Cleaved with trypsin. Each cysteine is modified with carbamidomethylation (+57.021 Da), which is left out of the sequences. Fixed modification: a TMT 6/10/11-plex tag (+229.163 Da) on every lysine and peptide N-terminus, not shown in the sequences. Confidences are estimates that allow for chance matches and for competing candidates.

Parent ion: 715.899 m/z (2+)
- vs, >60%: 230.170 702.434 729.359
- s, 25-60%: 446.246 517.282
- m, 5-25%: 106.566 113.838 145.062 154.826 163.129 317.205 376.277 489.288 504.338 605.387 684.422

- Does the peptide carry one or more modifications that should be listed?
  No, nothing to report.

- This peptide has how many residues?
  It has 9 residues.

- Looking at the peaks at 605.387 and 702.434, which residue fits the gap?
  The residue mass of proline (P) is 97.053, which matches the gap of 97.047.

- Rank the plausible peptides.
  SEAPDPTQK [0.99]

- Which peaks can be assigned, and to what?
  702.434 y_4
729.359 b_5
230.170 intact tag
446.246 b_2
517.282 b_3
376.277 y_1
504.338 y_2
489.288 a_3
684.422 y_4-H2O
605.387 y_3
317.205 b_1

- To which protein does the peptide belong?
  Isoform 3 of Mitogen-activated protein kinase kinase kinase kinase 4 (MAP4K4, O95819-3), residues 678 to 686 (not unique: other genes encoding it, 1).